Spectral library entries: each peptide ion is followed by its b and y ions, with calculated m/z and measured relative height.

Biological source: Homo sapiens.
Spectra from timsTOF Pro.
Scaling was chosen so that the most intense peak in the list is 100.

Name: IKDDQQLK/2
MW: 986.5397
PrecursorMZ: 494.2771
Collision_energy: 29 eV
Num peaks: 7
260.197 63 y2
388.255 42 y3
516.314 58 y4
631.341 100 y5
728.357 42 b6
746.368 47 y6
874.463 53 y7

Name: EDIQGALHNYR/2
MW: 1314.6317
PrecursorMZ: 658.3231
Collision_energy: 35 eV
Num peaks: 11
245.077 20 b2
338.182 39 y2
452.225 9 y3
486.219 33 b4
589.284 100 y4
702.368 21 y5
727.362 25 b7
773.405 18 y6
830.427 41 y7
864.421 27 b8
958.485 33 y8

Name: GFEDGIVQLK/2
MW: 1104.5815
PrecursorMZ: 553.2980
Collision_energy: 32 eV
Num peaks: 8
260.197 100 y2
334.140 48 b3
388.255 75 y3
487.324 46 y4
600.408 66 y5
657.429 75 y6
772.456 52 y7
901.499 72 y8

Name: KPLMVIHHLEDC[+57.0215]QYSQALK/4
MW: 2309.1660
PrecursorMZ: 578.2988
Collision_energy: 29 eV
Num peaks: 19
273.666 93 y5(2+)
355.198 62 y6(2+)
410.249 86 b7(2+)
459.293 35 y4
470.280 66 b4
478.779 100 b8(2+)
535.321 37 b9(2+)
546.325 55 y5
569.348 51 b5
657.355 69 b11(2+)
682.432 36 b6
709.388 49 y6
737.371 58 b12(2+)
801.400 71 b13(2+)
819.491 19 b7
837.446 29 y7
871.420 56 y14(2+)
1025.995 51 b17(2+)
1313.703 27 b11

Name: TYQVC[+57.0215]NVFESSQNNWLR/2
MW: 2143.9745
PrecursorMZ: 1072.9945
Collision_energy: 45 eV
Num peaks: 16
393.177 100 b3
474.282 85 y3
492.245 79 b4
588.325 21 y4
652.276 47 b5
702.368 76 y5
766.319 9 b6
865.387 45 b7
917.459 63 y7
1004.491 85 y8
1012.456 65 b8
1133.533 41 y9
1141.498 63 b9
1280.602 43 y10
1379.670 42 y11
1493.713 88 y12

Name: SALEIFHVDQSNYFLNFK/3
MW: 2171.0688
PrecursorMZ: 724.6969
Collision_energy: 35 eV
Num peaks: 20
408.224 48 y3
521.308 31 y4
614.304 49 b11(2+)
668.377 31 y5
752.857 42 b13(2+)
756.367 98 y12(2+)
829.902 48 y13(2+)
831.440 28 y6
886.444 53 y14(2+)
897.483 39 b8
945.483 36 y7
950.965 37 y15(2+)
1007.507 100 y16(2+)
1012.510 56 b9
1032.515 27 y8
1043.026 55 y17(2+)
1140.568 23 b10
1160.573 8 y9
1275.600 15 y10
1341.643 32 b12

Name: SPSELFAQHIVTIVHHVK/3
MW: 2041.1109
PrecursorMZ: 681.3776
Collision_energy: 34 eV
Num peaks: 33
246.181 89 y2
272.124 42 b3
383.240 100 y3
401.167 40 b4
417.253 34 y7(2+)
499.241 33 b9(2+)
514.251 28 b5
520.299 83 y4
523.329 36 y9(2+)
555.783 39 b10(2+)
591.859 31 y10(2+)
605.317 29 b11(2+)
619.367 48 y5
655.841 41 b12(2+)
655.888 40 y11(2+)
661.319 47 b6
691.407 65 y12(2+)
712.383 22 b13(2+)
732.356 21 b7
732.452 26 y6
764.941 29 y13(2+)
821.483 32 y14(2+)
830.446 24 b15(2+)
833.499 38 y7
860.415 27 b8
886.004 42 y15(2+)
929.520 52 y16(2+)
932.568 65 y8
978.047 29 y17(2+)
997.474 24 b9
1045.652 30 y9
1182.711 32 y10
1381.806 15 y12

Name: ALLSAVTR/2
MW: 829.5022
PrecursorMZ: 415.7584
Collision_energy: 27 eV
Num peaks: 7
276.167 15 y2
375.235 19 y3
385.245 15 b4
446.272 39 y4
533.304 93 y5
646.388 100 y6
759.472 5 y7

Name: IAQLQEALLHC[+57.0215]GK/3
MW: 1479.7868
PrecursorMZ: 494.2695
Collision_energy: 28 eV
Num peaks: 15
313.187 67 b3
364.165 100 y3
426.271 97 b4
464.239 84 y8(2+)
501.224 65 y4
554.330 65 b5
584.811 61 y10(2+)
614.308 30 y5
667.848 67 b12(2+)
684.359 43 y12(2+)
727.392 67 y6
754.409 38 b7
798.429 53 y7
927.472 67 y8
1055.530 52 y9

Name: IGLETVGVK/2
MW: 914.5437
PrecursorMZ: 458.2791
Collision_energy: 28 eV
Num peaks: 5
303.203 32 y3
503.319 26 y5
632.361 55 y6
745.445 28 y7
802.467 100 y8

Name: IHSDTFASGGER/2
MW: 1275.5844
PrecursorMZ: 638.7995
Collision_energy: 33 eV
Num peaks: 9
251.150 60 b2
338.182 53 b3
505.237 100 y5
701.325 22 b6
723.342 19 y7
824.390 35 y8
939.417 40 y9
1026.449 66 y10
1163.508 30 y11

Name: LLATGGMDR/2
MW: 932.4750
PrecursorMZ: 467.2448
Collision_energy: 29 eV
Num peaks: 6
290.146 43 y2
478.208 53 y4
535.229 5 y5
636.277 25 y6
707.314 100 y7
820.398 54 y8